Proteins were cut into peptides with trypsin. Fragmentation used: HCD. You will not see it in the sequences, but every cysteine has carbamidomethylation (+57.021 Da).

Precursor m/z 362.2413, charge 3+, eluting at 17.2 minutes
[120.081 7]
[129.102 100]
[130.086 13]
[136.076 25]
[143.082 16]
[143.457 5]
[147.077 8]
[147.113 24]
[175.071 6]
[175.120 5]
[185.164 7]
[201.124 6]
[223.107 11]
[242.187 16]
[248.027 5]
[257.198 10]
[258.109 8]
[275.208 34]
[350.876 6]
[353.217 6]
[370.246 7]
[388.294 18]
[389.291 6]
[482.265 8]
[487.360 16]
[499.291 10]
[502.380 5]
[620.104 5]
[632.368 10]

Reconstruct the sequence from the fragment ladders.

Converting the precursor at m/z 362.2413 (3+) to neutral mass gives 1083.702 Da.

Starting from water plus a proton (19.018), the y series reads from the C-terminus:
y1 147.113: +128.095 = K
y2 275.208: +128.095 = K
y3 388.294: +113.086 = L/I
y4 487.360: +99.066 = V
Remainder from the last y ion to MH+: 597.35 = residues left unassigned

b series (read from the N-terminus; start 1.007, a proton):
b2 242.187: +241.180 = possibly K + L/I
b3 370.246: +128.059 = Q
b4 499.291: +129.045 = E

From b 499.291, y 487.360 and the neutral mass: 99.07 = V

What the steps support is <241.180>QEVVLKK; they leave the rest open. L is written for L/I.

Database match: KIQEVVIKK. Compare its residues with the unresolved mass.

The gap of 241.180 is KI, calculated 241.179.
The peptide's calculated mass is 1083.702 Da.

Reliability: 99%
Assigned peaks:
147.113: y1
275.208: y2
388.294: y3
487.360: y4
242.187: b2
370.246: b3
499.291: b4
129.102: y1-H2O
130.086: y1-NH3
257.198: y2-H2O
353.217: b3-NH3
482.265: b4-NH3